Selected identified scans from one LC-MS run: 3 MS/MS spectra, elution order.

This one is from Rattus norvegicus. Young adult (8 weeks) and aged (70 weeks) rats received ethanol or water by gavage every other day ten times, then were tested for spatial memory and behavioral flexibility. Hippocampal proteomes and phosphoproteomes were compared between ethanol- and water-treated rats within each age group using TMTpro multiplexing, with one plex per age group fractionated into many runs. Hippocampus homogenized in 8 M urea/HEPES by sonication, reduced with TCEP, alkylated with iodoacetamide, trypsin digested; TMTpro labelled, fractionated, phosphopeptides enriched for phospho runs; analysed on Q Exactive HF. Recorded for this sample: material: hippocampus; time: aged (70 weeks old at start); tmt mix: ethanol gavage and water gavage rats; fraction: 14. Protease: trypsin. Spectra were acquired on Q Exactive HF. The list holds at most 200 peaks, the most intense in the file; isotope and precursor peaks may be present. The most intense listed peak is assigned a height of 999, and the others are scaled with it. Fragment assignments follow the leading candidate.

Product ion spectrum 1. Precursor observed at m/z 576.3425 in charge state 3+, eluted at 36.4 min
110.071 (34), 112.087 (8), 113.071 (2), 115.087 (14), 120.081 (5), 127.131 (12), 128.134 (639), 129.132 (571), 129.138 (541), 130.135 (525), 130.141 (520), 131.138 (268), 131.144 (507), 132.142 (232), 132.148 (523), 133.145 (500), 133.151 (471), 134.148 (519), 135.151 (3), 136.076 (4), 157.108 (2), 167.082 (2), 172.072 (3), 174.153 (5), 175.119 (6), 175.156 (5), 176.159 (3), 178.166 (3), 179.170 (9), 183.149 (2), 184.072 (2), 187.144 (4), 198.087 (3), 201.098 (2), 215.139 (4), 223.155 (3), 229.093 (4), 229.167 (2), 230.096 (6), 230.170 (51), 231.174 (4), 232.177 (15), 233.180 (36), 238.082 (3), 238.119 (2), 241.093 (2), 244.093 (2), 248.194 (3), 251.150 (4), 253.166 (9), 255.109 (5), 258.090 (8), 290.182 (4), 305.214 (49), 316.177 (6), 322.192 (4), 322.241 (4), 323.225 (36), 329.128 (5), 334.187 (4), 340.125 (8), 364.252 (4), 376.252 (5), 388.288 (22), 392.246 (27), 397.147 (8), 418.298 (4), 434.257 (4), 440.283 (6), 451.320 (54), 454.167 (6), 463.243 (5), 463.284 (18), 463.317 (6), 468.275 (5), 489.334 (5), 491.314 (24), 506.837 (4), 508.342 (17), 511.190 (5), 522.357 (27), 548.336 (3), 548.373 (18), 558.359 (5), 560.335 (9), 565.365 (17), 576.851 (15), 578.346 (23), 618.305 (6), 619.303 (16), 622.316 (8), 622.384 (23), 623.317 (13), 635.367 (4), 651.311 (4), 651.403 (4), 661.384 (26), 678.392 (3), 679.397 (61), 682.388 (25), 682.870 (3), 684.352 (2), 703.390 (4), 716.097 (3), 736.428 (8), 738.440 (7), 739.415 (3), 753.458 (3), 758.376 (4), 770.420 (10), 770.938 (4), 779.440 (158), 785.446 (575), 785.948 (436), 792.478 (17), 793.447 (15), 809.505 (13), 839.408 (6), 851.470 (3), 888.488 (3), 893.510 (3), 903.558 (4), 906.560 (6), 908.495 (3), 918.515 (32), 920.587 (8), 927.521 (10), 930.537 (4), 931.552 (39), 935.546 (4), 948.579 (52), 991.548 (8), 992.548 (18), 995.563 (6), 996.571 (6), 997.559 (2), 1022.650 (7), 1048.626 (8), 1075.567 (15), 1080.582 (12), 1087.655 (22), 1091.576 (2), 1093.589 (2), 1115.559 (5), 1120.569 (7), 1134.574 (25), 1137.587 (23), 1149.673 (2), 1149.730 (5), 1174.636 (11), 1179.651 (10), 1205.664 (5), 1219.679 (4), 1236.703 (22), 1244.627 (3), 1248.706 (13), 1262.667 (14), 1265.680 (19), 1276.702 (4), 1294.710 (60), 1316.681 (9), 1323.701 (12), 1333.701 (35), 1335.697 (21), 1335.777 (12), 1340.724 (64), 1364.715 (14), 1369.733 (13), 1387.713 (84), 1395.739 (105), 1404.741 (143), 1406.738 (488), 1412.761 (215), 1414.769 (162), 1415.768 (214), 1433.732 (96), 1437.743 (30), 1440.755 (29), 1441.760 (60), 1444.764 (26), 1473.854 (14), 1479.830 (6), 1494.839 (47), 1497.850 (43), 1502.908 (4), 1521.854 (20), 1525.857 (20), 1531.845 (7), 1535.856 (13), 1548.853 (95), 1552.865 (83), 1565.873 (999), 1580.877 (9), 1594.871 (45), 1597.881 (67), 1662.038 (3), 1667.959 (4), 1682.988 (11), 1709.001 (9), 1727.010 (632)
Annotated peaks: y1 +K(+304.21) = 451.320, y2 +A = 522.357, y3 +C(+57.02) = 682.388, y4 +P = 779.440, y5 +R = 935.546, y5(2+) = 468.275, y6 +L = 1048.626, y7 +T = 1149.673, y8 +S = 1236.703, y9 +V = 1335.777, b1 +(+304.21)-S = 392.246, b2 +V = 491.314, b3 +S = 578.346, b4 +T = 679.397, b5 +L = 792.478, b6 +R = 948.579, b8 +PC(+57.02) = 1205.664, b9 +A = 1276.702, y2-NH3(2+) = 253.166, y5-NH3 = 918.515, y8-NH3 = 1219.679, b3-H2O = 560.335, b4-H2O = 661.384, b6-NH3 = 931.552, a1 = 364.252, a2 = 463.317, a4 = 651.403, a6 = 920.587, a9 = 1248.706, precursor = 1727.010, immonium R-NH3 = 112.087, intact tag = 305.214, tag reporter = 127.131, tag reporter = 128.134, tag reporter = 129.132, tag reporter = 129.138, tag reporter = 130.135, tag reporter = 130.141, tag reporter = 131.138, tag reporter = 131.144, tag reporter = 132.142, tag reporter = 132.148, tag reporter = 133.145, tag reporter = 133.151, tag reporter = 134.148, tag reporter = 135.151
Best candidate: (+304.21)-SVSTLRPC(+57.02)AK(+304.21) [0.90]
Theoretical neutral mass: 1726.0057 Da

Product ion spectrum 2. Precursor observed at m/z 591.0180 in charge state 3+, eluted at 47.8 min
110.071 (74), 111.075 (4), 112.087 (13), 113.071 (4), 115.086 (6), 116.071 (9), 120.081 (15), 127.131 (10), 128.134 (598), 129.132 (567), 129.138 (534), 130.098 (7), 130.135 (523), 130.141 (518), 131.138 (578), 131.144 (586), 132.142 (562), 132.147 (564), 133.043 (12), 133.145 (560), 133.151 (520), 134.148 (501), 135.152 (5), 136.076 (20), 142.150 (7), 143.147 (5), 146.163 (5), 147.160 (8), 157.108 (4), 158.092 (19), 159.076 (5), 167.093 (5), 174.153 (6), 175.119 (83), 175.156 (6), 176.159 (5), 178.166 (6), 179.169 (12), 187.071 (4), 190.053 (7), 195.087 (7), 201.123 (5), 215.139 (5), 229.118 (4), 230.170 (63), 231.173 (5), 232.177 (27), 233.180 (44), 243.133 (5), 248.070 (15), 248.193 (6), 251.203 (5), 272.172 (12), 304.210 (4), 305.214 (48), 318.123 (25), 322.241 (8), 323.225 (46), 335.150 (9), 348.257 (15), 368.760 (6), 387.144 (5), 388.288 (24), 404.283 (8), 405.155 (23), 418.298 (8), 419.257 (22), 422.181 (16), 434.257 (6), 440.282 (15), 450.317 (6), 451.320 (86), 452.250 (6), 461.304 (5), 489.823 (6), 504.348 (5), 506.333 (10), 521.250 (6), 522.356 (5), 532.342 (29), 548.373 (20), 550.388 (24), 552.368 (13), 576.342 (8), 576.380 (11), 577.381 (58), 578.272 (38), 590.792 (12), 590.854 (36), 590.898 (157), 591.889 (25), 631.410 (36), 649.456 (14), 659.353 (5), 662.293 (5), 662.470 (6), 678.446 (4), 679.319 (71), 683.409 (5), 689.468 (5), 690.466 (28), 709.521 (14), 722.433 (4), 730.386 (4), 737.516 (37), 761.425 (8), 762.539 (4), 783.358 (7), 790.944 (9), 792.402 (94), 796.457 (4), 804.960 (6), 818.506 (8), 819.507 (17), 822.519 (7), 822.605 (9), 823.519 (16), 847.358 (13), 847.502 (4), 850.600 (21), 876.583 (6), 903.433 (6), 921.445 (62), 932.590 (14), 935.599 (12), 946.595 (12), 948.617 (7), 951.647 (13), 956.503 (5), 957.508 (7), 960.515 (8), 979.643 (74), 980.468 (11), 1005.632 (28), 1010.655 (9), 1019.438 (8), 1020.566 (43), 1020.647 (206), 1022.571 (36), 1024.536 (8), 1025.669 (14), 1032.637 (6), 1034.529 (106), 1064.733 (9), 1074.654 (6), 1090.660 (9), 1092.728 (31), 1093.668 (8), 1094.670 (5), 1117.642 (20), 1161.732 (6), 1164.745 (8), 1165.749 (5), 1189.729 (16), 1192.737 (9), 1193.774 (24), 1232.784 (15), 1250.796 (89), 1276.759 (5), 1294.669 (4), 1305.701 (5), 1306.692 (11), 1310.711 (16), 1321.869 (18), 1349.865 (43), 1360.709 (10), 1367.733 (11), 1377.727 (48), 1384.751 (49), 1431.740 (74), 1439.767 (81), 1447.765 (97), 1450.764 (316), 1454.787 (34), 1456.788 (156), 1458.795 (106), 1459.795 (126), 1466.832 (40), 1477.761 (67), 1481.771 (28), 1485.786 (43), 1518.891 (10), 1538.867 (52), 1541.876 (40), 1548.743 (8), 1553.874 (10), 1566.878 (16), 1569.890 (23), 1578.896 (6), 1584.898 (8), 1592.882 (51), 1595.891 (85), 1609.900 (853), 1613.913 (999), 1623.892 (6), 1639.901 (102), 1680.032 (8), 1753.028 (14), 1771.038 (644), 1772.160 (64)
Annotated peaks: y1 +R = 175.119, y2 +C(+57.02) = 335.150, y3 +S = 422.181, y4 +V = 521.250, y5 +G = 578.272, y6 +T = 679.319, y7 +I = 792.402, y8 +E = 921.445, y9 +L = 1034.529, b1 +(+304.21)-K(+304.21) = 737.516, b2 +L = 850.600, b3 +E = 979.643, b4 +I = 1092.728, b5 +T = 1193.774, b6 +G = 1250.796, b7 +V = 1349.865, y1-H2O = 157.108, y1-NH3 = 158.092, y2-NH3 = 318.123, y3-NH3 = 405.155, y6-NH3 = 662.293, y8-H2O = 903.433, b6-H2O = 1232.784, a1 = 709.521, a2 = 822.605, a3 = 951.647, a4 = 1064.733, a7 = 1321.869, precursor = 1771.038, immonium R-NH3 = 112.087, immonium C(cam) = 133.043, intact tag = 305.214, tag reporter = 127.131, tag reporter = 128.134, tag reporter = 129.132, tag reporter = 129.138, tag reporter = 130.135, tag reporter = 130.141, tag reporter = 131.138, tag reporter = 131.144, tag reporter = 132.142, tag reporter = 132.147, tag reporter = 133.145, tag reporter = 133.151, tag reporter = 134.148, tag reporter = 135.152
Best candidate: (+304.21)-K(+304.21)LEITGVSC(+57.02)R [0.90]
Theoretical neutral mass: 1770.0319 Da

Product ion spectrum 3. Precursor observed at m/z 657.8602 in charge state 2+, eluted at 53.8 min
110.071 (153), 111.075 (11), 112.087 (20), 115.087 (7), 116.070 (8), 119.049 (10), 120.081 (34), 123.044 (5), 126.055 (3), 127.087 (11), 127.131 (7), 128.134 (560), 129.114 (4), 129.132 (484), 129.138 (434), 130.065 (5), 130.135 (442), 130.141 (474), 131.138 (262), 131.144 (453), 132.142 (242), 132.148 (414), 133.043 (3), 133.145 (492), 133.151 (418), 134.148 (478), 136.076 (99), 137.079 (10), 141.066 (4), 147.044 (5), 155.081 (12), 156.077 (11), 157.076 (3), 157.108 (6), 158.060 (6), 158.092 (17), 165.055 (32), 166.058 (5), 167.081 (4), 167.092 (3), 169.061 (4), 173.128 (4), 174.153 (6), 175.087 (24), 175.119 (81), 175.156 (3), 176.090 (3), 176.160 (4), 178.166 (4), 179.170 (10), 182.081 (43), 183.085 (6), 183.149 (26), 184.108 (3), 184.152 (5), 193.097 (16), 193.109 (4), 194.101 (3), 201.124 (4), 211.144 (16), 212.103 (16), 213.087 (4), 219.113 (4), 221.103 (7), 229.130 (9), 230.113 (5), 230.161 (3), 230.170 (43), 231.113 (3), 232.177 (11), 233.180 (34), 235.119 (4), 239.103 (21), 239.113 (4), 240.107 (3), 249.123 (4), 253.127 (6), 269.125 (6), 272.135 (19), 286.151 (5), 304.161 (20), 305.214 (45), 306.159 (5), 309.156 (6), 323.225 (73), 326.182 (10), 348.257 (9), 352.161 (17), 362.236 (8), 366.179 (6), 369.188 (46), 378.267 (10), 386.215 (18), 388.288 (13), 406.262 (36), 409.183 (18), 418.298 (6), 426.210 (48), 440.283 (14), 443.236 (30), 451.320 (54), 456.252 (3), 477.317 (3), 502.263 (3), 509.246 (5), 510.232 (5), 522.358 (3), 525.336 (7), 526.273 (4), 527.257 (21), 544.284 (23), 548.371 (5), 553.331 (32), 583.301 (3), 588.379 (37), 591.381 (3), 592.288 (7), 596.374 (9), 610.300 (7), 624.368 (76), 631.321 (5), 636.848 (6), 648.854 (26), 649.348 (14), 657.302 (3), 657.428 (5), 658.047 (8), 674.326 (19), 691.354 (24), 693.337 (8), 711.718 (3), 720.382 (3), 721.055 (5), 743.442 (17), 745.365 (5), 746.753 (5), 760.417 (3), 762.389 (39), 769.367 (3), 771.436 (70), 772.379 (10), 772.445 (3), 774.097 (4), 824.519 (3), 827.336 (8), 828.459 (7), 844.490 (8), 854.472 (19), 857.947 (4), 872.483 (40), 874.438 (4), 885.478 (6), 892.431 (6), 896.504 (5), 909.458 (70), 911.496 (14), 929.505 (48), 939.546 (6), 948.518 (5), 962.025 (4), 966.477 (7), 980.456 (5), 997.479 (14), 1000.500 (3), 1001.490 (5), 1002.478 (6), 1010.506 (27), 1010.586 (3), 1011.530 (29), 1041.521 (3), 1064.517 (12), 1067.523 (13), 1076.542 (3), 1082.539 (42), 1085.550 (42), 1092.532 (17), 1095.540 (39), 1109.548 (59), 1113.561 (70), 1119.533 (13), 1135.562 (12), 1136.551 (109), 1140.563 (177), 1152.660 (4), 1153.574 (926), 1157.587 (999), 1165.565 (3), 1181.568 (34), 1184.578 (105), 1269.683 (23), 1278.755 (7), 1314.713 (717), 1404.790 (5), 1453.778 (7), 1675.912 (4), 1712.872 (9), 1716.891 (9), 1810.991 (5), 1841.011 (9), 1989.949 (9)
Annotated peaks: y1 +R = 175.119, y3 +PN = 386.215, y4 +G = 443.236, y5 +T = 544.284, y6 +F = 691.354, y7 +A = 762.389, y8 +F = 909.458, b1 +(+304.21)-T = 406.262, b2 +F = 553.331, b3 +A = 624.368, b4 +F = 771.436, b5 +T = 872.483, b6 +G = 929.505, y1-H2O = 157.108, y1-NH3 = 158.092, y2-NH3 = 272.135, y3-NH3 = 369.188, y4-NH3 = 426.210, y5-H2O = 526.273, y5-NH3 = 527.257, y6-NH3 = 674.326, y7-NH3 = 745.365, y8-NH3 = 892.431, b5-H2O = 854.472, b6-H2O = 911.496, a1 = 378.267, a2 = 525.336, a3 = 596.374, a4 = 743.442, a5 = 844.490, precursor-H2O(2+) = 648.854, precursor = 1314.713, immonium R-NH3 = 112.087, immonium F = 120.081, immonium R = 129.114, intact tag = 305.214, tag reporter = 127.131, tag reporter = 128.134, tag reporter = 129.132, tag reporter = 129.138, tag reporter = 130.135, tag reporter = 130.141, tag reporter = 131.138, tag reporter = 131.144, tag reporter = 132.142, tag reporter = 132.148, tag reporter = 133.145, tag reporter = 133.151, tag reporter = 134.148, b4 13C = 772.445
Best candidate: (+304.21)-TFAFTGPNR [0.99]
Theoretical neutral mass: 1313.7053 Da